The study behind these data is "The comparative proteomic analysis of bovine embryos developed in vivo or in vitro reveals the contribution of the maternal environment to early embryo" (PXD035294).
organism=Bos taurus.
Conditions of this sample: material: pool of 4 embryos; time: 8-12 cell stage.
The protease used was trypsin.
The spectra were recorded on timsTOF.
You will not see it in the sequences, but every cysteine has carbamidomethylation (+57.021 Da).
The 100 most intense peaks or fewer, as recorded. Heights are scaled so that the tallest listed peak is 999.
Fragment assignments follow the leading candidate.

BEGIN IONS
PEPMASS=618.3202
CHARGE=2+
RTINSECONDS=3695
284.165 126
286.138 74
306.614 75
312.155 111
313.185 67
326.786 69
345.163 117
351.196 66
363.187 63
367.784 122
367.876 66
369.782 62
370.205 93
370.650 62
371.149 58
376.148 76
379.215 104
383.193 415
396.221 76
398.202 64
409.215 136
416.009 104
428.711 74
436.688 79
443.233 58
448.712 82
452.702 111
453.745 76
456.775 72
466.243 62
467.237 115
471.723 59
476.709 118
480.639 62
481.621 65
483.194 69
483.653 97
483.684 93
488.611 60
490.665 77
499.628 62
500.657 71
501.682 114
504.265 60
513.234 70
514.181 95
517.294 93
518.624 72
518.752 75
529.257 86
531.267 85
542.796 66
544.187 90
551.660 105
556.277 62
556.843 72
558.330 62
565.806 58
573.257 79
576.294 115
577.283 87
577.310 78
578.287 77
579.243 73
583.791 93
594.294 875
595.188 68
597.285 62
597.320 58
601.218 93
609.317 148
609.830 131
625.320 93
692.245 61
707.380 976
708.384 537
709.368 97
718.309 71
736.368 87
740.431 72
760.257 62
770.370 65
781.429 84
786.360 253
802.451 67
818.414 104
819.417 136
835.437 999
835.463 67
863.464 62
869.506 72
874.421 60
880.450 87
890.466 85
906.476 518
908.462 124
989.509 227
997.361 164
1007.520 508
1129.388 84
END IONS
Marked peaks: [(379.215, "y3 +FGR"), (466.243, "y4 +S"), (594.294, "y5 +Q"), (707.380, "y6 +I"), (835.437, "y7 +Q"), (906.476, "y8 +A"), (453.745, "y8++"), (1007.520, "y9 +T"), (504.265, "y9++"), (529.257, "b5"), (576.294, "y5-H2O"), (818.414, "y7-NH3"), (409.215, "y7-H2O++"), (989.509, "y9-H2O"), (312.155, "b3-H2O"), (383.193, "b4-H2O"), (625.320, "b6-NH3"), (609.317, "parent-H2O++"), (313.185, "internal AQI"), (370.205, "internal QIQ"), (708.384, "y6 isotope")]
Top candidate: DLTAQIQSFGR, 99%
Mods: none
Protein: Golgin B1 (GOLGB1, A0AAA9SMB5)
Protein's organism: Bos taurus
Neutral mass: 1234.626 Da